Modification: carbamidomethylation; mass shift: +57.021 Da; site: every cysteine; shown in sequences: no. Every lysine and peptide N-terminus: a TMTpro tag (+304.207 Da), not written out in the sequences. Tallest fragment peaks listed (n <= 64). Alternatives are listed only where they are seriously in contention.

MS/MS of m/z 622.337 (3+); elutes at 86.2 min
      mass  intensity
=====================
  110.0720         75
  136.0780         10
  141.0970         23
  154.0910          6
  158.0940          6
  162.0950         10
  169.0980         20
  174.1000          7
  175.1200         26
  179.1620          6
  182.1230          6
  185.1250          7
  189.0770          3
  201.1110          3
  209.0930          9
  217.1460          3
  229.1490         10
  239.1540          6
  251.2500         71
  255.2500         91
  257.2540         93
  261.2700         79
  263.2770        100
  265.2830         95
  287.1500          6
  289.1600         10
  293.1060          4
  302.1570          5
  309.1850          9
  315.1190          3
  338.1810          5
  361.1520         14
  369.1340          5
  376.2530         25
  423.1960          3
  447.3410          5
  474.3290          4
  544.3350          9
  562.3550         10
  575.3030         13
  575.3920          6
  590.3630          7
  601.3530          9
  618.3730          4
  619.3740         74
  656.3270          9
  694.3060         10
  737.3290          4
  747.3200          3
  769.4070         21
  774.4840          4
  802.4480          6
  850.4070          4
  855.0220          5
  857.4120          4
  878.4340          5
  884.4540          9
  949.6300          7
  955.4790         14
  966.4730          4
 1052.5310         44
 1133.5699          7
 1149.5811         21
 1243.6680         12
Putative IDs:
- AVSGPPPADLCHALR: high, 99%
PTMs: only the fixed ones
Formula: C75[13C]7H134N22[15N]2O23S
Calculated monoisotopic mass: 1863.9950 Da
Measured neutral mass: 1863.989 Da
Cleavage: one end was not made by the enzyme
Order taken from the database: V2-S3, C11-L14
Matched peaks: 175.12 [y1] | 656.33 [y5] | 769.41 [y6] | 884.45 [y7] | 955.48 [y8] | 1052.53 [y9] | 1149.58 [y10] | 575.30 [y10^2] | 376.25 [b1] | 562.36 [b3] | 619.37 [b4] | 158.09 [y1-NH3] | 544.34 [b3-H2O] | 601.35 [b4-H2O] | 369.13 [internal CHA] | 110.07 [immonium H]

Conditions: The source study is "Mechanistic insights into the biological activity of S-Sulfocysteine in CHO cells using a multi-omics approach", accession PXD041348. Derived from Cricetulus griseus. Sample conditions: run type: fraction series; strain: CHO-K1 GS; material: cells; extract: tryptic peptides, high pH reversed-phase fraction; fraction: fraction 3. Peptides were generated by digestion with trypsin. The mass spectrometer was timsTOF Pro.